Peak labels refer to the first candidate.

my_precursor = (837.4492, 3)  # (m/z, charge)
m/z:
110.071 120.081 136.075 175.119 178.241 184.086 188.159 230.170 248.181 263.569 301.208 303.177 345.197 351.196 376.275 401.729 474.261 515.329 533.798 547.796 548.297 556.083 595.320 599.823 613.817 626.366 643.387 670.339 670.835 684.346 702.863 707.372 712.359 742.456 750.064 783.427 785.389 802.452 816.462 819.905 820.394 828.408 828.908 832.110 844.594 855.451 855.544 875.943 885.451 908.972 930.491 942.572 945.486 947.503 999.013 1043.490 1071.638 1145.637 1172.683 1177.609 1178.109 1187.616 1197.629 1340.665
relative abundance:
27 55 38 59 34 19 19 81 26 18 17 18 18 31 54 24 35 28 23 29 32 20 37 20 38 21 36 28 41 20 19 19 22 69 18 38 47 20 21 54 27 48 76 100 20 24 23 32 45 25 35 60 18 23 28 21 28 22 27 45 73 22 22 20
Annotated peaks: y1 175.119, y2 303.177, y4 515.329, y5 643.387, y6 742.456, y7 855.544, y8 942.572, b1 301.208, b4²⁺ 351.196, b6 947.503, b6²⁺ 474.261, b7²⁺ 547.796, b9²⁺ 670.339, b12²⁺ 828.408, y5-NH3 626.366, b4-NH3 684.346, b5-NH3 783.427, b6-NH3 930.491, b13-H2O²⁺ 875.943, imm(F) 120.081, intact tag 230.170, b7²⁺ isotope 548.297, b9²⁺ isotope 670.835, b12²⁺ isotope 828.908
Potential peptides:
1) [+229.1629]-ADREVFFMNTQSIVQLVQR - 99%
Elemental formula: C108[13C]4H181N30[15N]O32S; Mass error: -2.2 ppm; Intensity explained: 44%; From protein: acetyl-CoA carboxylase (ACACB, A0ABI8AE72); Location: 1097-1115; Species: Felis catus

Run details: Source organism: Felis catus. The sample: material: kidney medulla. For digestion, trypsin was used. The experiment used Orbitrap Fusion Lumos as its mass spectrometer.